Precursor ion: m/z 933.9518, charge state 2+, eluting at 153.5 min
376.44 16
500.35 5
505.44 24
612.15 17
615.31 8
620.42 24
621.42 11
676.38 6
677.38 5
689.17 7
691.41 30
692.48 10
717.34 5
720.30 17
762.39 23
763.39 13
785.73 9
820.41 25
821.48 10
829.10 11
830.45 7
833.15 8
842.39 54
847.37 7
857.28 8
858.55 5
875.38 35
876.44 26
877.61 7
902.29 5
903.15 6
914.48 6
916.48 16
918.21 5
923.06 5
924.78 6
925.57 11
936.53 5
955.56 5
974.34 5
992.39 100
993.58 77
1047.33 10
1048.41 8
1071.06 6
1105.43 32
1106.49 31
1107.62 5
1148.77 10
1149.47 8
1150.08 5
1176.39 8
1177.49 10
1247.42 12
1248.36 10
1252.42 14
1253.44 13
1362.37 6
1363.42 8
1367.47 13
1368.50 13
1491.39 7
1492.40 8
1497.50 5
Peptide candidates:
#1 IAWEDFLGDEADEK[TMT6plex]: 0.99
Modifications: a TMT 6/10/11-plex tag on K14; Formula: C81[13C]4H124N17[15N]O29; Cleavages seen: 10 of 13; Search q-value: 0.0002; Species: Mus musculus; Measured neutral mass: 1865.889 Da; Residues whose order the peaks leave open: I1-A2, W3-E4, G8-D9
Peak annotations: 376.44 is y1; 500.35 is b4; 505.44 is y2; 615.31 is b5; 620.42 is y3; 621.42 is y3 13C; 691.41 is y4; 692.48 is y4 13C; 762.39 is b6; 763.39 is b6 13C; 820.41 is y5; 821.48 is y5 13C; 842.39 is y12++; 847.37 is a7; 857.28 is b7-H2O; 875.38 is b7; 914.48 is b8-H2O; 974.34 is y7-H2O; 992.39 is y7; 993.58 is y7 13C; 1047.33 is b9; 1048.41 is b9 13C; 1105.43 is y8; 1176.39 is b10; 1247.42 is b11; 1248.36 is b11 13C; 1252.42 is y9; 1253.44 is y9 13C; 1362.37 is b12; 1367.47 is y10; 1368.50 is y10 13C

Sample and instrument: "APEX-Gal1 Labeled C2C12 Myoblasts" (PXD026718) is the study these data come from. The sample was obtained from Mus musculus. The proteins underwent trypsin digestion. Recorded with CID fragmentation (instrument: Orbitrap Fusion). MS2 resolution: low (0.5 m/z tolerance).